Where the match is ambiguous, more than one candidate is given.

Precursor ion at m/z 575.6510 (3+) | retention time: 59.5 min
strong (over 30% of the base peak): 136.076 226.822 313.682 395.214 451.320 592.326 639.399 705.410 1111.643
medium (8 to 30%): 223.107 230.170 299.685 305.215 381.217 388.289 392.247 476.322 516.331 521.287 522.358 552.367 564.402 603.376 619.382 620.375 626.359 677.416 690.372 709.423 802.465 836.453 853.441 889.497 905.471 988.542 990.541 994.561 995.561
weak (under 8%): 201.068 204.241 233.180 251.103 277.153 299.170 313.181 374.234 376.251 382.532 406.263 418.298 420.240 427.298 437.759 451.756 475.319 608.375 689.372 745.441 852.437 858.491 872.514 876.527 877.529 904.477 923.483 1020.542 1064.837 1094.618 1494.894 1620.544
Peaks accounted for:
136.076 → imm(Y)
305.215 → tag ion
392.247 → a1
420.240 → b1
451.320 → y1
521.287 → b2
552.367 → y2
592.326 → b3
639.399 → y3
677.416 → a4
705.410 → b4
802.465 → y4
836.453 → b5
889.497 → y5
905.471 → b6-H2O
923.483 → b6
1020.542 → y6
Putative peptide: [+304.2071]-DTAIMSYSTK[+304.2071]
Conf.: secure, 99%
Modifications: a TMTpro tag on the N-terminus and a TMTpro tag on K10
Molecular formula: C63[13C]14H127N13[15N]4O24S
Calculated mass: 1723.9312 Da
Precursor mass error: +0.0 ppm
Matched intensity: 37%
Cleavages seen: 9 of 9
Stretches of unproven order: none

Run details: Proteins were cut into peptides with trypsin. Mass spectrometer: Orbitrap Fusion Lumos.